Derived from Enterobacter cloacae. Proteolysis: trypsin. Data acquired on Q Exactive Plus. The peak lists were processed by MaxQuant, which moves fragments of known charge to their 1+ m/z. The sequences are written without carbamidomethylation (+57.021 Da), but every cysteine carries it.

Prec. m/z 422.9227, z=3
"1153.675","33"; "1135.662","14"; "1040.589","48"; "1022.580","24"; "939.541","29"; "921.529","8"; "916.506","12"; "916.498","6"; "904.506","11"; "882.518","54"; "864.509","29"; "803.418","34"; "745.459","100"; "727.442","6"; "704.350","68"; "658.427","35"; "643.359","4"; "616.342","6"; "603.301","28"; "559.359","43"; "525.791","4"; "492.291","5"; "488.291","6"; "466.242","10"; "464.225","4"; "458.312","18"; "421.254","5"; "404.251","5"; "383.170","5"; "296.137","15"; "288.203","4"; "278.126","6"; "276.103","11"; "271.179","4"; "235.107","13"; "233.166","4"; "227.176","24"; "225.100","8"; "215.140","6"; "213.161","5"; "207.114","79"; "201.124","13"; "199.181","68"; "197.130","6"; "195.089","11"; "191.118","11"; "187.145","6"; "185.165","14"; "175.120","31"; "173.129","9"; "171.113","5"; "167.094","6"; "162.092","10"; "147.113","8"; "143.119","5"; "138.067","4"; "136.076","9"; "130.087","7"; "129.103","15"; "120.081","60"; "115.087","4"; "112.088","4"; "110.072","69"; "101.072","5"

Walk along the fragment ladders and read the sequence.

The precursor has m/z 422.9227 and charge 3+, which gives a neutral mass of 1265.746 Da.

y-ion ladder, read starting at the C-terminus, from H2O plus a proton (19.018):
y1 175.120: +156.102 = R
y2 288.203: +113.083 = L/I
y4 458.312: +170.109 = a mass that would fit A + V, or G + L/I
y5 559.359: +101.047 = T
y6 658.427: +99.068 = V
y7 745.459: +87.032 = S
y8 882.518: +137.059 = H
y9 939.541: +57.023 = G
y10 1040.589: +101.048 = T
y11 1153.675: +113.086 = L/I
MH+ minus the last y ion: 113.08 = L/I

Result: LLTGHSVT<170.109>LR, incomplete where a mass is shown. Leu and Ile weigh the same, so both are written L.

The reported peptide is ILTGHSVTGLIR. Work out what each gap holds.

170.109 Da is GL, whose residues add up to 170.106.
Calculated mass 1265.746 Da; observed 1265.746 Da.

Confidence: firm
Marked peaks:
| m/z | ion |
|---|---|
| 175.120 | y1 |
| 288.203 | y2 |
| 458.312 | y4 |
| 559.359 | y5 |
| 658.427 | y6 |
| 745.459 | y7 |
| 882.518 | y8 |
| 939.541 | y9 |
| 1040.589 | y10 |
| 1153.675 | y11 |
| 227.176 | b2 |
| 271.179 | y2-NH3 |
| 864.509 | y8-H2O |
| 921.529 | y9-H2O |
| 1022.580 | y10-H2O |
| 1135.662 | y11-H2O |
| 199.181 | a2 |
| 143.119 | internal GL-CO |
| 167.094 | internal GH-CO |
| 171.113 | internal GL |
| 173.129 | internal VT-CO |
| 187.145 | internal LT-CO |
| 195.089 | internal GH |
| 197.130 | internal LT-H2O |
| 201.124 | internal VT |
| 215.140 | internal LT |
| 225.100 | internal HS |
| 278.126 | internal TGH-H2O |
| 296.137 | internal TGH |
| 383.170 | internal TGHS |
| 110.072 | Imm-H |
| 112.088 | Imm-R-NH3 |